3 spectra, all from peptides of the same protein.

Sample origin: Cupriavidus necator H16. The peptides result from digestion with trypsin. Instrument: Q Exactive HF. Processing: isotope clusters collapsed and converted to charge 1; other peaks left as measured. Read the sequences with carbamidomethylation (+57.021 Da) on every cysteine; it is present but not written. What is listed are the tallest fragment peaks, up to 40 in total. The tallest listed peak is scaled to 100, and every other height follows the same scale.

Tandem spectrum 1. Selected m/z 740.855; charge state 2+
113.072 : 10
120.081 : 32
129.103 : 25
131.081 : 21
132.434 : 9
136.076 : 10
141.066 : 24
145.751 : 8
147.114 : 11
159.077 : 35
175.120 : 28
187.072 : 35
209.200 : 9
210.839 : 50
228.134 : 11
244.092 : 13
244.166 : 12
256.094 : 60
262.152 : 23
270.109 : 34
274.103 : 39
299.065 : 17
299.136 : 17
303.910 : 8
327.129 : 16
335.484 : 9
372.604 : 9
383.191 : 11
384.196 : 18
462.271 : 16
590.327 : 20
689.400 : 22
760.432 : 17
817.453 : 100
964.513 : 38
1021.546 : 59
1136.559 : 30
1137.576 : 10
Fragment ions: 175.120 = y1 +R, 262.152 = y2 +S, 462.271 = y4 +TV, 590.327 = y5 +Q, 689.400 = y6 +V, 760.432 = y7 +A, 817.453 = y8 +G, 964.513 = y9 +F, 1021.546 = y10 +G, 187.072 = b2 +AD, 274.103 = b3 +S, 256.094 = b3-H2O, 327.129 = b4-H2O, 159.077 = a2, 228.134 = internal VQ, 244.092 = internal ADG, 120.081 = immonium F
Match: ADSADGFGAVQTVSR, secure

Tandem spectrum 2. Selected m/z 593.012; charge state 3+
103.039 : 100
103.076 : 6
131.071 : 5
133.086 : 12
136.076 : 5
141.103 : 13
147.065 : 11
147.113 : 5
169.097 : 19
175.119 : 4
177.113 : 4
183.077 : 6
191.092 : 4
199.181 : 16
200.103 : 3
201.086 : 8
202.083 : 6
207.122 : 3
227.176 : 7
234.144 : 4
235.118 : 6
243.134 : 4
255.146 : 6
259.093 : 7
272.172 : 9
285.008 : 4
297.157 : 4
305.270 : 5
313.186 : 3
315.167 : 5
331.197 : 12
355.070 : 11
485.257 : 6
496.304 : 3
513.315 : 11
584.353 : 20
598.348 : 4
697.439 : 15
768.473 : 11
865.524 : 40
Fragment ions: 175.119 = y1 +R, 272.172 = y2 +P, 513.315 = y4 +QL, 584.353 = y5 +A, 697.439 = y6 +I, 768.473 = y7 +A, 865.524 = y8 +P, 227.176 = b2 +LL, 485.257 = b4 +EE, 598.348 = b5 +I, 255.146 = y2-NH3, 199.181 = a2, 297.157 = internal ISN-H2O, 313.186 = internal IAQ, 315.167 = internal ISN
Match: LLEEISNLPAIAQLPR, secure

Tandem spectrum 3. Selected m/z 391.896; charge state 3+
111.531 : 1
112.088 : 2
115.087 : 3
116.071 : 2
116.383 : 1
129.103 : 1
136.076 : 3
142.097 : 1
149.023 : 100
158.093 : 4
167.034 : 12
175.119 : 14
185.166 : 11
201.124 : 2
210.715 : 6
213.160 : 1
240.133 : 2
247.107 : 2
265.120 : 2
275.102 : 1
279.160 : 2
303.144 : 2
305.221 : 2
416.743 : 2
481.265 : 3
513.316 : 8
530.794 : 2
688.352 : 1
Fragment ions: 175.119 = y1 +R, 513.316 = y5, 416.743 = y7++ +YR, 481.265 = y8++ +E, 530.794 = y9++ +V, 213.160 = b2 +IV, 158.093 = y1-NH3, 185.166 = a2, 240.133 = internal PAA, 112.088 = immonium R-NH3, 136.076 = immonium Y
Match: IVEYRPAAVR, secure

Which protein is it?
Periplasmic chaperone PpiD (H16_A1499, Q0KBJ0).

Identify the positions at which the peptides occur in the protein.
LLEEISNLPAIAQLPR (114-129), IVEYRPAAVR (487-496), ADSADGFGAVQTVSR (532-546).

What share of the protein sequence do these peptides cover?
41 of the 644 residues, or 6%.